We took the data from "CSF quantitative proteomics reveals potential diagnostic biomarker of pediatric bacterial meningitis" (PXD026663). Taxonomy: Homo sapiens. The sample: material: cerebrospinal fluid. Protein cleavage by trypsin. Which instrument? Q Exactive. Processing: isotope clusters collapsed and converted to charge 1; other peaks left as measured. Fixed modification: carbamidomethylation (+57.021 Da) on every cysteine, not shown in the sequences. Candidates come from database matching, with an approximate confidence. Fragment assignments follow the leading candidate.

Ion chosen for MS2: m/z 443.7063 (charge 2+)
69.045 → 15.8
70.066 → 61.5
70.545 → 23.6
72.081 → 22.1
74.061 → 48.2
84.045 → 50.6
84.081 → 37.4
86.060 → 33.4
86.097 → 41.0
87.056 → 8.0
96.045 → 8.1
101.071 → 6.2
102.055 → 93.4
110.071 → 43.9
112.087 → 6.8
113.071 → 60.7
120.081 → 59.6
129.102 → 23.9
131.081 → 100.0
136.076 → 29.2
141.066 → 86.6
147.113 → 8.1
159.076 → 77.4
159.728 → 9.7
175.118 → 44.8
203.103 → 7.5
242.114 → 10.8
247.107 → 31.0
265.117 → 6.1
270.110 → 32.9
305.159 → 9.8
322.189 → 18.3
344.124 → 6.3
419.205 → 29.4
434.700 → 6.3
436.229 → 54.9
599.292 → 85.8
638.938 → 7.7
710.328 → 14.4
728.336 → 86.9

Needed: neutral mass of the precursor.
Mass (neutral) 885.398 Da, computed as (m/z − 1.00728) × 2.

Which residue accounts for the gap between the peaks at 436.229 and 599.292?
For a gap of 163.063, the match is tyrosine (Y), with residue mass 163.063.

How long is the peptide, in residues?
Its length is 7 residues.

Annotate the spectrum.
[(131.08, "a2"), (102.06, "imm E"), (728.34, "y5"), (141.07, "b2-H2O"), (599.29, "y4"), (159.08, "b2"), (120.08, "imm F"), (436.23, "y3"), (84.05, "imm E-H2O"), (74.06, "imm T"), (175.12, "y1"), (270.11, "b3-H2O"), (419.21, "y3-NH3"), (136.08, "imm Y"), (322.19, "y2"), (710.33, "y5-H2O"), (305.16, "y2-NH3"), (87.06, "imm N"), (112.09, "imm R-NH3"), (434.70, "precursor-H2O^2")]

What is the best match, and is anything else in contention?
GTEYNFR
Certainty: confident, 99%

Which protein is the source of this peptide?
Neogenin (NEO1, Q92859), residues 702 to 708.